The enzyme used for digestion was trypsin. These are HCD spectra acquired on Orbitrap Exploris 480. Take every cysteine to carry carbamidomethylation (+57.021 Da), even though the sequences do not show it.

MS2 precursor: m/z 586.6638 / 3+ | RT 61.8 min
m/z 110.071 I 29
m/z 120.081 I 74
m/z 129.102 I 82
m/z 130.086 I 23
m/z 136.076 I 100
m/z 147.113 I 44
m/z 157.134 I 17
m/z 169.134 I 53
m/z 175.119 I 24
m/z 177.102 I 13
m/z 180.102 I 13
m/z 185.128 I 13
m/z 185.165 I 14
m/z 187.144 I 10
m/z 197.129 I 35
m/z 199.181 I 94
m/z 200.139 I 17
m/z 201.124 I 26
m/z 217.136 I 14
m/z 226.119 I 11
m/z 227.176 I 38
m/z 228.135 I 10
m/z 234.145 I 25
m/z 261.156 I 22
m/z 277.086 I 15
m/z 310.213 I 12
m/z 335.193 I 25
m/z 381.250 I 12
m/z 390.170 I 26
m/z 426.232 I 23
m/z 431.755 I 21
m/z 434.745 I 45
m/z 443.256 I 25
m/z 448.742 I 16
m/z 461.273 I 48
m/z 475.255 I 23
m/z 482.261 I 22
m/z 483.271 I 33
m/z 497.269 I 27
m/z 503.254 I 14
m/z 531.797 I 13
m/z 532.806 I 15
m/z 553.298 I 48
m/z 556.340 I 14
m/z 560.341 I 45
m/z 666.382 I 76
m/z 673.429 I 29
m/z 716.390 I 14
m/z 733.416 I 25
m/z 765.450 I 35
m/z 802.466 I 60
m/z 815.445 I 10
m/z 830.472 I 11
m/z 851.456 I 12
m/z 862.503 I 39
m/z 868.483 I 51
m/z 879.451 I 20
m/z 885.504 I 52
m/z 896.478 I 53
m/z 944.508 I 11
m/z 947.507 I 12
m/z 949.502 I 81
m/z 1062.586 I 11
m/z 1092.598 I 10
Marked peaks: y1 = 147.113, y2 = 234.145, y3 = 335.193, y4 = 482.261, y5 = 553.298, y6 = 666.382, y7 = 765.450, y8 = 862.503, y8^2 = 431.755, y14^2 = 815.445, b6 = 733.416, b7 = 896.478, b7^2 = 448.742, b8^2 = 497.269, b9 = 1092.598, y1-18 = 129.102, y1-17 = 130.086, b6-17 = 716.390, b7-17 = 879.451, a7 = 868.483, int(PVI) = 310.213, int(PVIA) = 381.250, immonium F = 120.081, immonium Y = 136.076
Putative IDs:
  KFRPFGYPVIAFTSK 99%
Modifications: none
Formula: C87H128N20O19
Calculated monoisotopic mass: 1756.9665 Da
Precursor mass error: +1.8 ppm
Cleavages seen: 10 of 14
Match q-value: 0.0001
Measured neutral mass: 1756.970 Da